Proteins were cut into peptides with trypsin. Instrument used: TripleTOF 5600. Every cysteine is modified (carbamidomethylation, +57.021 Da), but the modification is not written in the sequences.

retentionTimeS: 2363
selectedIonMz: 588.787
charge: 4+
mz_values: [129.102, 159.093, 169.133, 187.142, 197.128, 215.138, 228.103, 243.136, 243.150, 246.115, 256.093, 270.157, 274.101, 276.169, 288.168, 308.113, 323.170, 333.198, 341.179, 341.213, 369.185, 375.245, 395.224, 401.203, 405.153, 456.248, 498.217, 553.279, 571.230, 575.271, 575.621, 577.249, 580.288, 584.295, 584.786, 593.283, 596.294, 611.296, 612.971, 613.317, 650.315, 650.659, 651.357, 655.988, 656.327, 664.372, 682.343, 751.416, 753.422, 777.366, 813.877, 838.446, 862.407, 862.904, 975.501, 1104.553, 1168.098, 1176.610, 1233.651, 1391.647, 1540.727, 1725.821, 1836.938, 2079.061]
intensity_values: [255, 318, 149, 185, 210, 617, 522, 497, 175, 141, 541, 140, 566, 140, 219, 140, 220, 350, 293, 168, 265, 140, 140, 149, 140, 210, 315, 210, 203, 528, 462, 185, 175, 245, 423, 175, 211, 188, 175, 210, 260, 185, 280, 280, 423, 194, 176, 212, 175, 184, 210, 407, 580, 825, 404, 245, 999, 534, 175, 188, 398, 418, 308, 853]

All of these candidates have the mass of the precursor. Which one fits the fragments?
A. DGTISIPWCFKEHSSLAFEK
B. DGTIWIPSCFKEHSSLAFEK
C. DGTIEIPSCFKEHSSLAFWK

C, which is DGTIEIPSCFKEHSSLAFWK.

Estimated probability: 99%
Identified fragments: {"y2": 333.20, "y5": 664.37, "y6": 751.42, "y7": 838.45, "y8": 975.50, "y9": 1104.55, "y13 2+": 813.88, "y14 2+": 862.41, "y14 3+": 575.27, "y15": 1836.94, "y15 3+": 612.97, "y16 3+": 655.99, "y17": 2079.06, "b3": 274.10, "y1-H2O": 129.10, "b3-H2O": 256.09, "b5-H2O": 498.22, "b6-H2O": 611.30, "precursor-H2O 4+": 584.30, "int GTIE": 401.20, "imm(W)": 159.09, "y16 3+ isotope": 656.33, "y14 2+ isotope": 862.90}